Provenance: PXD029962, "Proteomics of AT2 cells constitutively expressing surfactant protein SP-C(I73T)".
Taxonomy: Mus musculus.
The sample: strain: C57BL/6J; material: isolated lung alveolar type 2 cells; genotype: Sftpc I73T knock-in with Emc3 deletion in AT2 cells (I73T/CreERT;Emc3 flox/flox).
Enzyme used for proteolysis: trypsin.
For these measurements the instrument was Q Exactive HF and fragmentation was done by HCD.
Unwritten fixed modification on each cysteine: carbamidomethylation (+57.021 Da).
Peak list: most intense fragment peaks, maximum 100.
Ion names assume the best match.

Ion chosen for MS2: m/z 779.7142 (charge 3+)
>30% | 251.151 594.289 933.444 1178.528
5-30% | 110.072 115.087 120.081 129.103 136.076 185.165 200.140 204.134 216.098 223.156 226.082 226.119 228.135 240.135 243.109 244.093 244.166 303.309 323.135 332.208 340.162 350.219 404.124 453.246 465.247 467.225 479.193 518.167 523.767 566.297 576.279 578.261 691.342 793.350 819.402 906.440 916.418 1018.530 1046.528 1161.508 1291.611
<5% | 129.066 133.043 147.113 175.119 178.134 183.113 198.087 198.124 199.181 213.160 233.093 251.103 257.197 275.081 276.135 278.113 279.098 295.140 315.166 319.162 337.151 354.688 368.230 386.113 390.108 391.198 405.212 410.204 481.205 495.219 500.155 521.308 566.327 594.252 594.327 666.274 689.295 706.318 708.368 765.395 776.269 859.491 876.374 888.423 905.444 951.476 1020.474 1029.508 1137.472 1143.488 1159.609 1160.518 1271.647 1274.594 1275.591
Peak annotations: 147.113 [y(1)] | 405.212 [y(3)] | 1178.528 [y(9)] | 1291.611 [y(10)] | 251.151 [b(2)] | 350.219 [b(3)] | 465.247 [b(4)] | 594.289 [b(5)] | 691.342 [b(6)] | 819.402 [b(7)] | 410.204 [b(7)(2+)] | 933.444 [b(8)] | 467.225 [b(8)(2+)] | 1046.528 [b(9)] | 523.767 [b(9)(2+)] | 1159.609 [b(10)] | 129.103 [y(1)-H2O] | 240.135 [y(2)-H2O] | 1160.518 [y(9)-H2O] | 1161.508 [y(9)-NH3] | 1274.594 [y(10)-NH3] | 332.208 [b(3)-H2O] | 576.279 [b(5)-H2O] | 916.418 [b(8)-NH3] | 1029.508 [b(9)-NH3] | 223.156 [a(2)] | 566.297 [a(5)] | 905.444 [a(8)] | 1018.530 [a(9)] | 185.165 [int. LV-CO] | 198.124 [int. PQ-CO] | 200.140 [int. NL-CO] | 213.160 [int. LV] | 216.098 [int. DQ-CO] | 226.119 [int. PQ] | 228.135 [int. NL] | 243.109 [int. QN] | 244.093 [int. DQ] | 275.081 [int. NC] | 276.135 [int. QF] | 340.162 [int. PQN] | 390.108 [int. NCD] | 404.124 [int. CDQ] | 453.246 [int. PQNL] | 518.167 [int. QNCD] | 566.327 [int. PQNLI] | 110.072 [H immonium] | 120.081 [F immonium] | 133.043 [C(cam) immonium] | 1275.591 [y(10)-NH3+i]
ID: HLVDEPQNLIKQNCDQFE[-18.0106]K - 75%